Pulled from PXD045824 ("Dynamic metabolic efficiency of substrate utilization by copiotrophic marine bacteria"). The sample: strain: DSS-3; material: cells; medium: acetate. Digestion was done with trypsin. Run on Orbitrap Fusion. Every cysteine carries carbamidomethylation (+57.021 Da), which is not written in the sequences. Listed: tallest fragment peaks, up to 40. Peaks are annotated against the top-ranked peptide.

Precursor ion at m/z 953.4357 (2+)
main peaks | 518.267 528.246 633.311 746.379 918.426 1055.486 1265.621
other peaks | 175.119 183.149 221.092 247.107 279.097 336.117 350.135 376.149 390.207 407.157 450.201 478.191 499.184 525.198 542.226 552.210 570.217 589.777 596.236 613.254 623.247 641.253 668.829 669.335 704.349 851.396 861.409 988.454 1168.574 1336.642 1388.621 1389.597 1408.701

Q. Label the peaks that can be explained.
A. y1 = 175.119, y3 = 390.207, y4 = 518.267, y6 = 746.379, y7 = 861.409, y8 = 918.426, y9 = 1055.486, y9^2 = 528.246, y10 = 1168.574, y11 = 1265.621, y11^2 = 633.311, y12 = 1336.642, y12^2 = 668.829, y13^2 = 704.349, b2 = 221.092, b4 = 499.184, b5 = 570.217, b6 = 641.253, b8 = 851.396, b9 = 988.454, b13 = 1388.621, b5-18 = 552.210, b6-18 = 623.247, a5 = 542.226, internal YD = 279.097, internal GYD = 336.117, internal YDA = 350.135, internal GYDA = 407.157, y12^2 isotope = 669.335

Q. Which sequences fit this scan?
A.
  YGYDAAPIHGDLDQSQR (99%)

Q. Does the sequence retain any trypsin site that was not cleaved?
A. The peptide contains none.

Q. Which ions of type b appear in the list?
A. b2, b4, b5, b6, b8, b9 and b13.

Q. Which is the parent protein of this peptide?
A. DEAD-box ATP-dependent RNA helicase RhpA (rhlE, Q5LTH1, Ruegeria pomeroyi), residues 275 to 291.

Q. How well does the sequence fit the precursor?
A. A theoretical m/z of 953.4399 puts the error at -4.4 ppm.